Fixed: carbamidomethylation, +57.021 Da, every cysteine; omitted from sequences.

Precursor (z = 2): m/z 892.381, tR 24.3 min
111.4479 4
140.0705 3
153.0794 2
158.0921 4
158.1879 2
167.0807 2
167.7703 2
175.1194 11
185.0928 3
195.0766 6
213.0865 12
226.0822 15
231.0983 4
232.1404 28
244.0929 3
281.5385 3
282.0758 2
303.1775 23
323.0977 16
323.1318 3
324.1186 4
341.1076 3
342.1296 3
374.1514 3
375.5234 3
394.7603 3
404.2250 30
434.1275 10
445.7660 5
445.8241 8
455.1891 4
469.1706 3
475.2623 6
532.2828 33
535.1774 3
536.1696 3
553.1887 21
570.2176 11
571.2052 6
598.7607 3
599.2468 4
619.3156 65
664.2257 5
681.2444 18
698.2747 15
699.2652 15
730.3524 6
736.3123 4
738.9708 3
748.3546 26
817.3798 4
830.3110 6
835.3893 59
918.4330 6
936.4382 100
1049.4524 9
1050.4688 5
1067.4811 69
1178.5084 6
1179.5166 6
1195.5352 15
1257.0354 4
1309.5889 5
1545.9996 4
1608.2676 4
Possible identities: {"ETENNQMTSESGATAGR via the M+1 peak": "90%"}
Calculated monoisotopic mass: 1781.7486 Da
Source protein: E3 ubiquitin-protein ligase Praja-2 (PJA2, O43164)
Position in protein: 388-404
Taxon: Homo sapiens
Peak labels:
  175.12 y1 +R
  232.14 y2 +G
  303.18 y3 +A
  404.23 y4 +T
  475.26 y5 +A
  532.28 y6 +G
  619.32 y7 +S
  748.35 y8 +E
  835.39 y9 +S
  936.44 y10 +T
  1067.48 y11 +M
  1195.54 y12 +Q
  1309.59 y13 +N
  231.10 b2 +ET
  158.09 y1-NH3
  730.35 y8-H2O
  817.38 y9-H2O
  918.43 y10-H2O
  1178.51 y12-NH3
  213.09 b2-H2O
  342.13 b3-H2O
  570.22 b5-H2O
  571.21 b5-NH3
  698.27 b6-H2O
  699.27 b6-NH3
  226.08 int EN-H2O
  244.09 int EN
  374.15 int NQM
  1179.52 y12-NH3 iso1

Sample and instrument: The sample originates from Homo sapiens. Proteolytic enzyme: trypsin. The peptide ions were fragmented by HCD.